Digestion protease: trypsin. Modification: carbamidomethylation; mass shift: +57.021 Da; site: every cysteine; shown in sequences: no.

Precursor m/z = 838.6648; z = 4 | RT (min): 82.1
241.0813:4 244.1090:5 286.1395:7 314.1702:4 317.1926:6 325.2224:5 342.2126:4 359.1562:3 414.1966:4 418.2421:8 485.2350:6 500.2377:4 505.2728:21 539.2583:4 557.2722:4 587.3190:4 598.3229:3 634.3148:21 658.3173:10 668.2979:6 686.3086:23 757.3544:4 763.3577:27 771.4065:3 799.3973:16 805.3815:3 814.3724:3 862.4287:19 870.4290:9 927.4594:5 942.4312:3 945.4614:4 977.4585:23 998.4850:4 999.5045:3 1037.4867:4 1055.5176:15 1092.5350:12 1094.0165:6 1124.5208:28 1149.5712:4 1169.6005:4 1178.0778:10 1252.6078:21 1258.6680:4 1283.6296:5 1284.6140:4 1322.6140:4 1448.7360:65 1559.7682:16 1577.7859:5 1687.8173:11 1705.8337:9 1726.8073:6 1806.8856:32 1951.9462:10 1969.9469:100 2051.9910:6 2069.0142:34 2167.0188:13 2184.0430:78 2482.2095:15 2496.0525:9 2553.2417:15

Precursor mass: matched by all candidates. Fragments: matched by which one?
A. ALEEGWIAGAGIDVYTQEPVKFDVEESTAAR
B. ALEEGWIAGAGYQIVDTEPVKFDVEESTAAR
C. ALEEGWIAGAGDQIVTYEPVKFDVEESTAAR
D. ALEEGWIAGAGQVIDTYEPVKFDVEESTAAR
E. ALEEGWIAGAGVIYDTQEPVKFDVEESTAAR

Candidate A, ALEEGWIAGAGIDVYTQEPVKFDVEESTAAR.

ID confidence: confident
Ion assignments: 244.1090: int(GW) | 286.1395: int(GID) | 314.1702: b3 | 317.1926: y3 | 325.2224: int(PVK) | 359.1562: int(TQE) | 418.2421: y4 | 500.2377: b5 | 505.2728: y5 | 587.3190: int(PVKFD) | 634.3148: y6 | 658.3173: a6 | 668.2979: b6-H2O | 686.3086: b6 | 763.3577: y7 | 771.4065: a7 | 799.3973: b7 | 862.4287: y8 | 870.4290: b8 | 927.4594: b9 | 977.4585: y9 | 998.4850: b10 | 1055.5176: b11 | 1092.5350: y19++ | 1124.5208: y10 | 1252.6078: y11 | 1283.6296: b13 | 1448.7360: y13 | 1559.7682: y14-H2O | 1577.7859: y14 | 1687.8173: y15-H2O | 1705.8337: y15 | 1806.8856: y16 | 1951.9462: y17-H2O | 1969.9469: y17 | 2051.9910: y18-NH3 | 2069.0142: y18 | 2167.0188: y19-NH3 | 2184.0430: y19 | 2482.2095: y23 | 2553.2417: y24